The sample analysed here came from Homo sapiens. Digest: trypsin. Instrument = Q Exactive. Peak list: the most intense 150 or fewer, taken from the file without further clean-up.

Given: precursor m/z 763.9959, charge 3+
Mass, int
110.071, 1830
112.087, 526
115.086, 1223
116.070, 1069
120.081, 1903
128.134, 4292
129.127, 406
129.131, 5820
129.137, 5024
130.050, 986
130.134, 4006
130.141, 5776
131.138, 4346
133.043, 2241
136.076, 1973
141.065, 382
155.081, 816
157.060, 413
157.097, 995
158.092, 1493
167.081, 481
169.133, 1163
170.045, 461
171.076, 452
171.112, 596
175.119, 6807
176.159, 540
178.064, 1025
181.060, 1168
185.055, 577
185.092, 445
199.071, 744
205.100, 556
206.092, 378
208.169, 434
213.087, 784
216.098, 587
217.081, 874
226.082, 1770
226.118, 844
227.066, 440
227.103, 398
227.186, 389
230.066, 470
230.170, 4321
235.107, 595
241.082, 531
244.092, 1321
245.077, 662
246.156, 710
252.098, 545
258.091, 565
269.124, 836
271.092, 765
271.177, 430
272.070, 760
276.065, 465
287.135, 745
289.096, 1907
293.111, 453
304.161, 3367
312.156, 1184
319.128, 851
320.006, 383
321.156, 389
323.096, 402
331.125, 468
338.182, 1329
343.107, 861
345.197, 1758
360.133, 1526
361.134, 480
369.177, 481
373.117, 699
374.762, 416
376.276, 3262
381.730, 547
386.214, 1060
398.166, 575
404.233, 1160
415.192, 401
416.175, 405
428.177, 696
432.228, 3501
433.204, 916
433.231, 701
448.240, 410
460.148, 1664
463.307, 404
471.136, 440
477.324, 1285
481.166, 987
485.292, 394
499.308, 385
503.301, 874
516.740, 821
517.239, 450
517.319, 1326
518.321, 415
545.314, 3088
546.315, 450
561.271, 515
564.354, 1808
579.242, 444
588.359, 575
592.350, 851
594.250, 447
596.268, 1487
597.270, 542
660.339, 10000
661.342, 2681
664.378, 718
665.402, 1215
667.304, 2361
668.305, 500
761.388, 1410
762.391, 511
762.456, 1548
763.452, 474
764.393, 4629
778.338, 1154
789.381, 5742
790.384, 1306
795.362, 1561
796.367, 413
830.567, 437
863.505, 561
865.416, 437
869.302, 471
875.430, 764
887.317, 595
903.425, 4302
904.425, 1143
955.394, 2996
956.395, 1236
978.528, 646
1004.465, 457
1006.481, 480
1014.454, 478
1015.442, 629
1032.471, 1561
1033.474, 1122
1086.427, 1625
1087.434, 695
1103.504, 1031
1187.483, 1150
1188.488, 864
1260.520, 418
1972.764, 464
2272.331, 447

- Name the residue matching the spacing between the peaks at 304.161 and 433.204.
  The two peaks differ by 129.043; this matches glutamate (E), residue mass 129.043.

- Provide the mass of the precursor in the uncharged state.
  Using (m/z − 1.00728) × 3, the mass is 2288.966 Da.

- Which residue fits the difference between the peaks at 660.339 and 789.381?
  The spacing comes out at 129.042. That corresponds to glutamate (E), residue mass 129.043.

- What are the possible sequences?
  [TMT6plex]-DSLDENEATMC[Carbamidomethyl]QAYEER
Conf.: 0.99
Also possible: none

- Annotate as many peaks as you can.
  660.339 -> b(4), 175.119 -> y(1), 129.131 -> reporter, 130.141 -> reporter, 789.381 -> b(5), 129.137 -> reporter, 131.138 -> reporter, 230.170 -> tag ion, 903.425 -> b(6), 128.134 -> reporter, 130.134 -> reporter, 432.228 -> b(2), 304.161 -> y(2), 545.314 -> b(3), 955.394 -> y(7), 661.342 -> b(4) isotope, 667.304 -> y(5), 133.043 -> imm. C(cam), 136.076 -> imm. Y, 289.096 -> internal-C[Carbamidomethyl]Q, 226.082 -> internal-EN-H2O, 345.197 -> b(1), 1086.427 -> y(8), 795.362 -> y(6), 1032.471 -> b(7), 360.133 -> internal-C[Carbamidomethyl]QA, 158.092 -> y(1)-NH3, 596.268 -> y(4), 761.388 -> a(5), 517.319 -> a(3), 244.092 -> internal-EN, 790.384 -> b(5) isotope, 956.395 -> y(7) isotope, 404.233 -> a(2), 778.338 -> y(6)-NH3, 1187.483 -> y(9), 904.425 -> b(6) isotope, 1033.474 -> b(7) isotope, 1103.504 -> b(8), 433.204 -> y(3), 217.081 -> internal-DE-CO, 1188.488 -> y(9) isotope, 875.430 -> a(6), 287.135 -> y(2)-NH3, 433.231 -> b(2) isotope, 1087.434 -> y(8) isotope, 245.077 -> internal-DE, 1015.442 -> b(7)-NH3, 235.107 -> internal-AY, 216.098 -> internal-EN-CO, 597.270 -> y(4) isotope, 112.087 -> imm. R-NH3, 762.391 -> a(5) isotope, 668.305 -> y(5) isotope, 361.134 -> internal-C[Carbamidomethyl]QA isotope, 1014.454 -> b(7)-H2O, 1004.465 -> a(7), 293.111 -> internal-YE, 546.315 -> b(3) isotope, 579.242 -> y(4)-NH3, 227.066 -> internal-DE-H2O, 518.321 -> a(3) isotope, 796.367 -> y(6) isotope, 129.127 -> reporter, 416.175 -> y(3)-NH3, 415.192 -> y(3)-H2O

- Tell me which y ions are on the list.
  y1, y2, y3, y4, y5, y6, y7, y8 and y9.

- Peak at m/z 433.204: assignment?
  The ion y(3) gives the peak at m/z 433.204; it corresponds to the last 3 residues (EER), charge 1+.